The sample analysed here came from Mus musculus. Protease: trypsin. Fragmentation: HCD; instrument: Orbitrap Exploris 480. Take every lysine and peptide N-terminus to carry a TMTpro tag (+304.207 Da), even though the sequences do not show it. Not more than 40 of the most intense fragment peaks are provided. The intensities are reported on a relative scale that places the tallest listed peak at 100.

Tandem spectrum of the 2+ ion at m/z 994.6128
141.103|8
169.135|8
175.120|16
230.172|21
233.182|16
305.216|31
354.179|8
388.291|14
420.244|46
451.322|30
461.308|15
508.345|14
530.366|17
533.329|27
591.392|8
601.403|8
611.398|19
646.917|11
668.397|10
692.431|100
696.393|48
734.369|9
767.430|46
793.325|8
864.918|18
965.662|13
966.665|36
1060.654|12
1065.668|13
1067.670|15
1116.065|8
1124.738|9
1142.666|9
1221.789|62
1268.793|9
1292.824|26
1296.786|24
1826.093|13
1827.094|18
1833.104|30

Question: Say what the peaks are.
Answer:
692.43  y4
1221.79  y6
696.39  b3
767.43  b4
420.24  b1
305.22  intact tag
451.32  y1
533.33  b2
1292.82  y7
1296.79  b6
611.40  y6^2
530.37  PK internal
508.35  y2
646.92  y7^2
668.40  a3
1268.79  a6
1124.74  y5
601.40  APK internal

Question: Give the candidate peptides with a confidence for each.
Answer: DLYAPKPSGK
Assignment confidence: 99%
Could also be: none